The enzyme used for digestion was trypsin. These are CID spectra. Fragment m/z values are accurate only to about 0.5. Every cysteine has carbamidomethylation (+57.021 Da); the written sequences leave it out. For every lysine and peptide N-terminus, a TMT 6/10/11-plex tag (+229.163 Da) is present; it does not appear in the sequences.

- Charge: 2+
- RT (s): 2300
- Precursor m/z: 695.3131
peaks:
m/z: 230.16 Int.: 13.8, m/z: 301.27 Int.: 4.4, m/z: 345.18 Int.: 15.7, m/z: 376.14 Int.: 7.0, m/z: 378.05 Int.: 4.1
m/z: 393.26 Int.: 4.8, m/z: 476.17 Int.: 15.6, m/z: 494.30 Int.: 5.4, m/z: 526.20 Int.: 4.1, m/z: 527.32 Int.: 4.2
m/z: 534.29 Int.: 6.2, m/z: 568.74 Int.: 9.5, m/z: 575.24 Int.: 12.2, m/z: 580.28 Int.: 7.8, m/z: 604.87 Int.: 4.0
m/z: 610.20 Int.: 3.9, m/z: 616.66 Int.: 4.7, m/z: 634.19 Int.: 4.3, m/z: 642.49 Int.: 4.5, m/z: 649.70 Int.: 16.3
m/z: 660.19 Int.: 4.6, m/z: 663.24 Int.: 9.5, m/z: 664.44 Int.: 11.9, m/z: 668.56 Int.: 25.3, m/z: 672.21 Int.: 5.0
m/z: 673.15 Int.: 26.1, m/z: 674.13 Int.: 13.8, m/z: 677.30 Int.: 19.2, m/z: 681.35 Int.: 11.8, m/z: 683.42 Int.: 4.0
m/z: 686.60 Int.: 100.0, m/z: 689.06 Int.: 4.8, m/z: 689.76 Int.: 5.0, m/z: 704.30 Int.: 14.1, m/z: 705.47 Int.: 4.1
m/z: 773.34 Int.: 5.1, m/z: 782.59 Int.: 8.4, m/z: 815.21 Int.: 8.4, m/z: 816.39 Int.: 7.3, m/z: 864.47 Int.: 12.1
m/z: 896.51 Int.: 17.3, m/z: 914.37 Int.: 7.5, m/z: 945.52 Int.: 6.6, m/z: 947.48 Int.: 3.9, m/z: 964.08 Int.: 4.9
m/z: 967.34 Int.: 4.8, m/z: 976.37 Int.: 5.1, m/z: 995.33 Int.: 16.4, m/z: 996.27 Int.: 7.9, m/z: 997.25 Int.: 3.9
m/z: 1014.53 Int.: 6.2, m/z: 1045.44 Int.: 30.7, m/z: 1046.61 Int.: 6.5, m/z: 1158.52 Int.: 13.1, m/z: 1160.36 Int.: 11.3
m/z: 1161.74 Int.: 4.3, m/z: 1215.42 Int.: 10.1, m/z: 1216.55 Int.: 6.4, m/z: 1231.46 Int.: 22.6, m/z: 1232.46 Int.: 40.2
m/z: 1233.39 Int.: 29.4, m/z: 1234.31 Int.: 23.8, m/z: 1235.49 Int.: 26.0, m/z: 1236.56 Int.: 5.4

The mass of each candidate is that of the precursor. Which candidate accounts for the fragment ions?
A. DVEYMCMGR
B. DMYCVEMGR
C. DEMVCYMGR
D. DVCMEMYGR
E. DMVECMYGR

It is E, DMVECMYGR.

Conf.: 99%
Explained peaks: 345.18 -> b1+, 476.17 -> b2+, 526.20 -> y4+, 575.24 -> b3+, 686.60 -> precursor-H2O++, 704.30 -> b4+, 705.47 -> b4+ isotope, 815.21 -> y6+, 864.47 -> b5+, 914.37 -> y7+, 995.33 -> b6+, 996.27 -> b6+ isotope, 1045.44 -> y8+, 1046.61 -> y8+ isotope, 1158.52 -> b7+, 1215.42 -> b8+, 1216.55 -> b8+ isotope